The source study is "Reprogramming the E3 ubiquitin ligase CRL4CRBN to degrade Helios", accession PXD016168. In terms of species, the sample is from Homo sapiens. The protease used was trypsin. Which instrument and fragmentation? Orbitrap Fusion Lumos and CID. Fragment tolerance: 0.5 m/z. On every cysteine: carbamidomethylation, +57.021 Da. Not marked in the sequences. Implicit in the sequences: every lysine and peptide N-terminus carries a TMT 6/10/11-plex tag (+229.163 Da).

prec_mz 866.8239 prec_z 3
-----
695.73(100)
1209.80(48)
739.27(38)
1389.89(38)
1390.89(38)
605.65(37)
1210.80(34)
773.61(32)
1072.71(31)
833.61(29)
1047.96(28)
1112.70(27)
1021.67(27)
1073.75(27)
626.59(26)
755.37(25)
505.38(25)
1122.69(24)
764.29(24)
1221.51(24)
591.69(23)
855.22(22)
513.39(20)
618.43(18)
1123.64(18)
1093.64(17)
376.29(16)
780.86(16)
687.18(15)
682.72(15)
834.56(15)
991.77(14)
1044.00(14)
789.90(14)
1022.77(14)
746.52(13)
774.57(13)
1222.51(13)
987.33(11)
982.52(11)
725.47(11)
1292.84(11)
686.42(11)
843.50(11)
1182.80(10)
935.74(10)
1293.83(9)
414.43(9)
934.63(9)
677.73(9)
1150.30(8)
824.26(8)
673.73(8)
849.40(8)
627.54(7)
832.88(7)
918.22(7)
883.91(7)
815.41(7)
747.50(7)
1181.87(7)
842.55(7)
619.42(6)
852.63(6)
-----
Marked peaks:
376.29 y1 +K
505.38 y2 +E
746.52 y4 +QI
833.61 y5 +S
934.63 y6 +T
1021.67 y7 +S
1122.69 y8 +T
1292.84 y10 +GL
1389.89 y11 +P
695.73 y11²⁺
764.29 y12²⁺ +H
987.33 y16²⁺
1044.00 y17²⁺ +L
414.43 b2 +AI
513.39 b3 +V
626.59 b4 +L
773.61 b5 +F
1072.71 b8 +SPD
1209.80 b9 +H
605.65 b9²⁺
682.72 b11²⁺ +PG
739.27 b12²⁺ +L
789.90 b13²⁺ +T
883.91 b15²⁺ +ST
1047.96 b18²⁺ +SQI
842.55 b6-H2O
824.26 b14-H2O²⁺
918.22 b16-H2O²⁺
1181.87 a9
618.43 y3 or y9²⁺
627.54 b4+i
747.50 y4+i
774.57 b5+i
834.56 y5+i
1022.77 y7+i
1073.75 b8+i
1123.64 y8+i
1210.80 b9+i
1293.83 y10+i
1390.89 y11+i
Proposed peptides: {"AIVLFSPDHPGLTSTSQIEK": "very high"}
Modifications: only the fixed ones | Calculated mass: 2597.4470 Da | Mass error: +1.1 ppm | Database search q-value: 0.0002 | Taxon: Homo sapiens | Observed mass: 2597.450 Da